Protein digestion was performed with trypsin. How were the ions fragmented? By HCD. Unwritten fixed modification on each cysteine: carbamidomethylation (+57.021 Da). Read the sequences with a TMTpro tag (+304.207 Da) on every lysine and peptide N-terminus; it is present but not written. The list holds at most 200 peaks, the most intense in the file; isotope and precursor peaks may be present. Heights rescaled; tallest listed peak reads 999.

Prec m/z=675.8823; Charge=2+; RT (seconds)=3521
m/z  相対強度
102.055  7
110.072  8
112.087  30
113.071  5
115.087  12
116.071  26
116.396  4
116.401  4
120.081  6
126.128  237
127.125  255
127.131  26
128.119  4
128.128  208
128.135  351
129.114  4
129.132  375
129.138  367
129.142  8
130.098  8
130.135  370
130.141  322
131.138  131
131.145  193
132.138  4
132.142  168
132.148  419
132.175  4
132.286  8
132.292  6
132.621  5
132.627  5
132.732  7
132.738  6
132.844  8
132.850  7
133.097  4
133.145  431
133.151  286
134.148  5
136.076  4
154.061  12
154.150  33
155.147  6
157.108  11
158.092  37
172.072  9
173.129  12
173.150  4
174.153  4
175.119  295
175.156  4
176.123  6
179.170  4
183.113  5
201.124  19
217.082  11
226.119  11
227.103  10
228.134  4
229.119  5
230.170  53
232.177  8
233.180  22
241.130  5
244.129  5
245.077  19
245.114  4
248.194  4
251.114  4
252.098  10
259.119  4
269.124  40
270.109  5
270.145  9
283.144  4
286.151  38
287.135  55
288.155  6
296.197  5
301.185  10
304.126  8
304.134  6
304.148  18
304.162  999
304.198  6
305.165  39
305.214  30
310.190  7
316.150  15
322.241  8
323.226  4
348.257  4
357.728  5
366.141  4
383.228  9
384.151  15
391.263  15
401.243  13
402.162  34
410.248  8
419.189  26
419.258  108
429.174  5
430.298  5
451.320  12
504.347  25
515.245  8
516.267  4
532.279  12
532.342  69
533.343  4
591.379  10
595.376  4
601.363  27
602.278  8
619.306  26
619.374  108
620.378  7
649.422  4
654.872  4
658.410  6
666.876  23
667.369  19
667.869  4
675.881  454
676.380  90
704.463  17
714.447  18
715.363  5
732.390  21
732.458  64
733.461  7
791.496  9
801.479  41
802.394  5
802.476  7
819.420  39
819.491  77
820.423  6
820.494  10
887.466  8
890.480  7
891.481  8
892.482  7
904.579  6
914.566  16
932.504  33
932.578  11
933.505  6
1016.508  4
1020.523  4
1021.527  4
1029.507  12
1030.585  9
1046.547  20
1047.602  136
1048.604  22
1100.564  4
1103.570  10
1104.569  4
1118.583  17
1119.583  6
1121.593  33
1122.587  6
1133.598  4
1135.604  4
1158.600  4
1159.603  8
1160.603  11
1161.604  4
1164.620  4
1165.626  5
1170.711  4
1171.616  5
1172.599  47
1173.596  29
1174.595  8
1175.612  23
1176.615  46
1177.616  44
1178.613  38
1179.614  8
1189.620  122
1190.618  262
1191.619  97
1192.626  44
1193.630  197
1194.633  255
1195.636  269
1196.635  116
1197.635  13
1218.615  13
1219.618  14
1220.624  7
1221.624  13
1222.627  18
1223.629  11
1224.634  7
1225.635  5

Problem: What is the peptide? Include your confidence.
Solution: NLSLSIDER
Match confidence: 99%

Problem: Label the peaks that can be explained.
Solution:
175.119	y1
304.162	y2
419.189	y3
532.279	y4
619.306	y5
732.390	y6
819.420	y7
932.504	y8
419.258	b1
532.342	b2
619.374	b3
732.458	b4
819.491	b5
932.578	b6
1047.602	b7
157.108	y1-H2O
158.092	y1-NH3
286.151	y2-H2O
287.135	y2-NH3
402.162	y3-NH3
515.245	y4-NH3
602.278	y5-NH3
715.363	y6-NH3
802.394	y7-NH3
601.363	b3-H2O
714.447	b4-H2O
801.479	b5-H2O
914.566	b6-H2O
391.263	a1
504.347	a2
591.379	a3
704.463	a4
791.496	a5
904.579	a6
666.876	precursor-H2O++
667.369	precursor-NH3++
675.881	precursor++
173.129	LS-CO internal
183.113	LS-H2O internal
201.124	LS internal
217.082	DE-CO internal
229.119	ID internal
245.077	DE internal
270.145	SLS-H2O internal
288.155	SLS internal
316.150	SID internal
401.243	LSLS internal
102.055	immonium E
112.087	immonium R-NH3
129.114	immonium R
305.214	tag ion
126.128	reporter
127.125	reporter
127.131	reporter
128.128	reporter
128.135	reporter
129.132	reporter
129.138	reporter
129.142	reporter
130.135	reporter
130.141	reporter
131.138	reporter
131.145	reporter
132.138	reporter
132.142	reporter
132.148	reporter
133.145	reporter
133.151	reporter
134.148	reporter
176.123	y1 isotope
305.165	y2 isotope
533.343	b2 isotope
620.378	b3 isotope
667.869	precursor-NH3++ isotope
676.380	precursor++ isotope
733.461	b4 isotope
802.476	b5-H2O isotope
820.423	y7 isotope
820.494	b5 isotope
933.505	y8 isotope
1048.604	b7 isotope

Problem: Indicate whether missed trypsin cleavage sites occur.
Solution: No missed sites.

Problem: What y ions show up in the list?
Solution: y1, y2, y3, y4, y5, y6, y7 and y8.